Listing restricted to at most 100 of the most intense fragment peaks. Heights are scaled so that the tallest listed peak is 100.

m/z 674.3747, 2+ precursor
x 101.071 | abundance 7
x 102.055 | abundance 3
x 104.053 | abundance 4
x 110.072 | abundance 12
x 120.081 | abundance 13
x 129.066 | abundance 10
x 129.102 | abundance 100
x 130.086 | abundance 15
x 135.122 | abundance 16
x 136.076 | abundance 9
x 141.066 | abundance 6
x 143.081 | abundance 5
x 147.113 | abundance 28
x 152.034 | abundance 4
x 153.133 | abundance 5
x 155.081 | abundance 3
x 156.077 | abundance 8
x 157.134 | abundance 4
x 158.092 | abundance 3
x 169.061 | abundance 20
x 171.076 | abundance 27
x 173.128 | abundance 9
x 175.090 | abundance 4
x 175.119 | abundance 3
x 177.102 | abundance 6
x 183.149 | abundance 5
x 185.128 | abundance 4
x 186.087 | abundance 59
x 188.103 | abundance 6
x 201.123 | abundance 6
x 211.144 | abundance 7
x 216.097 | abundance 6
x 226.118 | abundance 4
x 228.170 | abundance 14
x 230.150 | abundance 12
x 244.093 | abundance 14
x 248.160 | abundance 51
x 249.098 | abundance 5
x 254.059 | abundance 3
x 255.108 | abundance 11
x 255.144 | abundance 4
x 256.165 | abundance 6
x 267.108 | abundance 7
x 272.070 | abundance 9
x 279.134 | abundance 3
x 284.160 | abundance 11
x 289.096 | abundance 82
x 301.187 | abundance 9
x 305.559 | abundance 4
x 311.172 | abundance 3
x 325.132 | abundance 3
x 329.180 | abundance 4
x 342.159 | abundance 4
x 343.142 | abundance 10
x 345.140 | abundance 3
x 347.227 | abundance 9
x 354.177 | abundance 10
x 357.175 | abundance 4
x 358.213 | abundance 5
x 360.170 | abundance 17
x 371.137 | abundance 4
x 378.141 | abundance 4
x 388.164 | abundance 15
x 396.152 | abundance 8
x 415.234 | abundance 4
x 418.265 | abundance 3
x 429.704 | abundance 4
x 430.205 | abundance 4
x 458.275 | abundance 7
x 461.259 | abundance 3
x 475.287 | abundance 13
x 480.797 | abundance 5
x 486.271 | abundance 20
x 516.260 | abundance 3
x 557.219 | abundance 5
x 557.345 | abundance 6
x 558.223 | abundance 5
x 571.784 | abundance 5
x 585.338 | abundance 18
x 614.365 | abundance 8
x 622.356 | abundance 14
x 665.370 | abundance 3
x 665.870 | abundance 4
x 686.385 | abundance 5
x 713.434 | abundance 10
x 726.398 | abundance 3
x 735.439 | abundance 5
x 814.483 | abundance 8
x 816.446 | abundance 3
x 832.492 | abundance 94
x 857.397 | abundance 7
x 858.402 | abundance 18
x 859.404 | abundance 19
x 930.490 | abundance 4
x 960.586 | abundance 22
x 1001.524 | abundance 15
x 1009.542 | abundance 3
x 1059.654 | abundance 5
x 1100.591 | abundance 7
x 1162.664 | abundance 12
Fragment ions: 147.113 = y1, 248.160 = y2, 347.227 = y3, 418.265 = y4, 475.287 = y5, 622.356 = y6, 735.439 = y7, 832.492 = y8, 960.586 = y9, 480.797 = y9(2+), 1059.654 = y10, 1162.664 = y11, 186.087 = b2, 289.096 = b3, 388.164 = b4, 516.260 = b5, 726.398 = b7, 930.490 = b9, 1001.524 = b10, 1100.591 = b11, 129.102 = y1-H2O, 130.086 = y1-NH3, 230.150 = y2-H2O, 814.483 = y8-H2O, 169.061 = b2-NH3, 272.070 = b3-NH3, 371.137 = b4-NH3, 158.092 = a2, 360.170 = a4, 665.370 = precursor-H2O(2+), 129.066 = GA internal, 173.128 = VT-CO internal, 183.149 = PL-CO internal, 201.123 = VT internal, 211.144 = PL internal, 228.170 = VK internal, 329.180 = GAVT internal, 358.213 = PLF internal, 415.234 = PLFG internal, 486.271 = PLFGA internal, 585.338 = PLFGAV internal, 101.071 = Imm-Q, 120.081 = Imm-F, 665.870 = precursor-H2O(2+)+i
Suggested sequence: GQCVKPLFGAVTK - 0.99
PTMs: none
Monoisotopic mass: 1346.7380 Da
Precursor mass error: -2.4 ppm
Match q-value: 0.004
Protein match: Fibrillin-1 (Fbn1, Q61554)
Residues: 670-682
Stretches of unproven order: G1-Q2

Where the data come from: This sample is of Mus musculus origin. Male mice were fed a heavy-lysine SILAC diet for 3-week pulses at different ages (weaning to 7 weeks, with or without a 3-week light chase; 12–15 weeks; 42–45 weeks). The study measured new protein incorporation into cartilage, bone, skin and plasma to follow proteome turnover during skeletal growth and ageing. Conditions of this sample: treatment: pulsed SILAC heavy lysine diet. The proteins were cleaved with trypsin. Frag. method: HCD.